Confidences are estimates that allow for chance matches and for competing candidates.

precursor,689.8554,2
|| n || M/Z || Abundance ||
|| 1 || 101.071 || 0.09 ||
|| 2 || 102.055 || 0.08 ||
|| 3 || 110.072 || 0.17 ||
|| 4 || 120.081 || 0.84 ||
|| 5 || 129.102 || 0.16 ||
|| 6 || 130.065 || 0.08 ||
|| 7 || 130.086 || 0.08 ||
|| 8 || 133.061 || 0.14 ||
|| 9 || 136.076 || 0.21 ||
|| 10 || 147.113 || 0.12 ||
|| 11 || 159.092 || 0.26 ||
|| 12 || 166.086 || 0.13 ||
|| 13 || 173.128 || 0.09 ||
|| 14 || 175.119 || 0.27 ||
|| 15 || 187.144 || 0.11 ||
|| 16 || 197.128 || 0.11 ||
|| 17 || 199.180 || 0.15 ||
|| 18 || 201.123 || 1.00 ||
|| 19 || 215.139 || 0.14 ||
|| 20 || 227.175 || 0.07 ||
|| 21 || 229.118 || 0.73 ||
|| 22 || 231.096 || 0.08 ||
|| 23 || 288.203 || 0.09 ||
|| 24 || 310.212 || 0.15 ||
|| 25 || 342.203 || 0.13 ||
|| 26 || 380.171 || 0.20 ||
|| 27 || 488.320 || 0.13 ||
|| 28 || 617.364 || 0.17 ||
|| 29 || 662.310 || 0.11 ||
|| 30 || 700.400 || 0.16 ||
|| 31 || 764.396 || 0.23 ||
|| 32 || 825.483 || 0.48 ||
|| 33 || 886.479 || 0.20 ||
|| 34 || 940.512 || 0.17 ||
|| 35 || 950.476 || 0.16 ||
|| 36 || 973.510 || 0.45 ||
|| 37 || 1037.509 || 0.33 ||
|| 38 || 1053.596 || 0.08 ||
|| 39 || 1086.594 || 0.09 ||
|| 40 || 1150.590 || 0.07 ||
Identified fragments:
175.119 → y1
288.203 → y2
488.320 → y4
617.364 → y5
764.396 → y6
950.476 → y7
1037.509 → y8
1150.590 → y9
229.118 → b2
342.203 → b3
700.400 → y6-CH4SO
886.479 → y7-CH4SO
973.510 → y8-CH4SO
1086.594 → y9-CH4SO
201.123 → a2
199.180 → internal LL-CO
227.175 → internal LL
102.055 → imm E
159.092 → imm W
Putative peptide: DLLSWM(+15.99)ESIIR (confident, 99%)
Modified residues: oxidation on M6; Theoretical neutral mass: 1377.6962 Da; Mass error: +0.0 ppm; Matched intensity: 56%; Cleavages seen: 8 of 10; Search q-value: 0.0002; Protein match: Spectrin beta chain, erythrocytic (SPTB, P11277); Position in protein: 1914-1924; Neutral mass: 1377.696 Da; Order taken from the database: D1-L2, S8-I9

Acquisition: Source organism: Homo sapiens. Conditions of this sample: material: cerebral thrombus; clinical group: acute ischemic stroke with large vessel occlusion; treatment: mechanical thrombectomy; extract: gel portion 130-40 kDa, in-gel tryptic digest. Enzyme: trypsin. The mass spectrometer used was Q Exactive, with HCD as the fragmentation method.